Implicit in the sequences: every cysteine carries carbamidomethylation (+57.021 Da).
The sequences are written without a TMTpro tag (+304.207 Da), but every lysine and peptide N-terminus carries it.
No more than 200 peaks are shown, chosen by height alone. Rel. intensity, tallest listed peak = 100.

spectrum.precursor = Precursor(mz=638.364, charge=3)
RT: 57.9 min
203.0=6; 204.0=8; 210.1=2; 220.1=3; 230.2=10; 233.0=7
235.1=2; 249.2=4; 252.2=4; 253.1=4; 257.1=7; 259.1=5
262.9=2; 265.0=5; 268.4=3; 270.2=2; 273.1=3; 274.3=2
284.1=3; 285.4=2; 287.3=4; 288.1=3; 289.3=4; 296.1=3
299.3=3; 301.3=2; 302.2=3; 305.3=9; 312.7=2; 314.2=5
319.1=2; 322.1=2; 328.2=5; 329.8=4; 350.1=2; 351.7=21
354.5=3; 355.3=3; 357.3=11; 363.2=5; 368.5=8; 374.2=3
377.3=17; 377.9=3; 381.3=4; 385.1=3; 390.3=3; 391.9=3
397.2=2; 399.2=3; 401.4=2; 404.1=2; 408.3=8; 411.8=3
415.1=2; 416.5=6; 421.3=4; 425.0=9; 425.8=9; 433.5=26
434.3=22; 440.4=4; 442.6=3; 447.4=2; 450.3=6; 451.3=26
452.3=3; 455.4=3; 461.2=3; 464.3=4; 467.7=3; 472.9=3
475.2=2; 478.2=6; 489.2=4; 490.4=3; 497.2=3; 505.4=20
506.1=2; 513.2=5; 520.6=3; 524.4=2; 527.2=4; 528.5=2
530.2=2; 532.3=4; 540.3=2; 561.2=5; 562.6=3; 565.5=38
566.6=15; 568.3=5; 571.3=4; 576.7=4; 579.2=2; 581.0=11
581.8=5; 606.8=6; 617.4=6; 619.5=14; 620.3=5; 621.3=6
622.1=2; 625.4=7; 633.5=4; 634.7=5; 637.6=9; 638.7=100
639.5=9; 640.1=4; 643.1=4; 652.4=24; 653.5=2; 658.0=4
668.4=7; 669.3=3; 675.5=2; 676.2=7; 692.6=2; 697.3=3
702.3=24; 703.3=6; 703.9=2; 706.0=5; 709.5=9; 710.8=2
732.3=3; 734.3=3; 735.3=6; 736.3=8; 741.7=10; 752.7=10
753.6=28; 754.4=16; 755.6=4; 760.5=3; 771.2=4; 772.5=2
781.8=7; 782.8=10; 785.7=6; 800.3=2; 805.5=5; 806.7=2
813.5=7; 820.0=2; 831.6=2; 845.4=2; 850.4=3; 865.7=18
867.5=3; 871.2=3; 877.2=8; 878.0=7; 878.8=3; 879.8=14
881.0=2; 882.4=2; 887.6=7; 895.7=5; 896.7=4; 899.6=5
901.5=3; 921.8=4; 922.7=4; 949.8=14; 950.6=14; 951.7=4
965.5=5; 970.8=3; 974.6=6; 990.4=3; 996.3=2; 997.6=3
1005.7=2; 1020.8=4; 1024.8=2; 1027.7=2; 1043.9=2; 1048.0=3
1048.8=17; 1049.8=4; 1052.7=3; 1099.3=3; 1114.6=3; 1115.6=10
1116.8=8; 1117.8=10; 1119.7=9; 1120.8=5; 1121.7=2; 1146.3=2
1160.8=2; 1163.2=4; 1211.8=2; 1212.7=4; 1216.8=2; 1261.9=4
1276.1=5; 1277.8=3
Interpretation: EAFTPVVYHNK [99%]
Modified residues: only the fixed ones | Share of listed intensity explained: 23% | Protein match: Dedicator of cytokinesis protein 6 (DOCK6, Q96HP0) | Measured neutral mass: 1912.070 Da
Fragment assignments:
- y1, 451.3
- y2, 565.5
- y3, 702.3
- y4, 865.7
- y7, 1160.8
- y7^2+, 581.0
- y8, 1261.9
- b2, 505.4
- b3, 652.4
- b4, 753.6
- b6, 949.8
- b7, 1048.8
- b8, 1211.8
- y4^2+ or y1-H2O, 433.5
- y1 iso1, 452.3
- y2 iso1, 566.6
- b3 iso1, 653.5
- y3 iso1, 703.3
- b7 iso1, 1049.8

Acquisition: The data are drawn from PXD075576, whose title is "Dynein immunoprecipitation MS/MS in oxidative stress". The sample material stems from Homo sapiens. The peptides come from proteins digested with trypsin. Instrument used: Orbitrap Eclipse. Fragmentation used: HCD. Fragment m/z values are accurate only to about 0.5.